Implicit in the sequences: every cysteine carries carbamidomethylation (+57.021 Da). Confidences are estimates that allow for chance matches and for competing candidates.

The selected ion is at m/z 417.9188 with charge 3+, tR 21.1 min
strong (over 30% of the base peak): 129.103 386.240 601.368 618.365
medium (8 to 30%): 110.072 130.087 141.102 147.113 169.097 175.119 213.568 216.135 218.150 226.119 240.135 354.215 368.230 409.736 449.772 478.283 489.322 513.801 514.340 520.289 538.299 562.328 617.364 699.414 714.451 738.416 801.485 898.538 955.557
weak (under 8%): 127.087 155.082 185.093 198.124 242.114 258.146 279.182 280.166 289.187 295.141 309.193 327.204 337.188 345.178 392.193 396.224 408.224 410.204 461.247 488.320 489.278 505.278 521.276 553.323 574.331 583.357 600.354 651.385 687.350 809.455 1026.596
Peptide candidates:
- KPAGPSISKPAAK (probable, 90%)
Mods: none; Formula: C56H98N16O16; Mass error: -0.1 ppm; Explained intensity: 72%; Cleavages seen: 12 of 12; Neutral mass: 1250.735 Da
Peak labels: int GP-CO 127.087, y1-H2O+ 129.103, y1-NH3+ 130.087, y1+ 147.113, int GP 155.082, b4-NH3++ 169.097, int PS 185.093, int SK-H2O 198.124, int SK 216.135, y2+ 218.150, int PAG 226.119, int PAA 240.135, int GPS 242.114, b3-H2O+ 279.182, b3-NH3+ 280.166, y3+ 289.187, b4-NH3+ 337.188, b4+ 354.215, y4-H2O+ 368.230, y4+ 386.240, int PAGPS 410.204, y9++ 449.772, y10++ 478.283, y11++ 513.801, y5+ 514.340, b6-H2O+ 520.289, b6-NH3+ 521.276, b6+ 538.299, b12++ 553.323, y12++ 562.328, y6-H2O+ 583.357, y6+ 601.368, b7+ 651.385, y7+ 714.451, b8+ 738.416, y8+ 801.485, y9+ 898.538, y10+ 955.557, y11+ 1026.596

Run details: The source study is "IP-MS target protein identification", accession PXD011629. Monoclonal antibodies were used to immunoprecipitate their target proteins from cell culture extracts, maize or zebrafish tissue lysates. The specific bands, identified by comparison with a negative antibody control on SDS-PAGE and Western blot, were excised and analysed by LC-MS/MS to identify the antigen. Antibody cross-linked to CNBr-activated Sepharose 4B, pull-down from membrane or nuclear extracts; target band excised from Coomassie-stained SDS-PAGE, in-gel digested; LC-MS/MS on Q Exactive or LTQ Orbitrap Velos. Protease: trypsin. Fragmentation | HCD.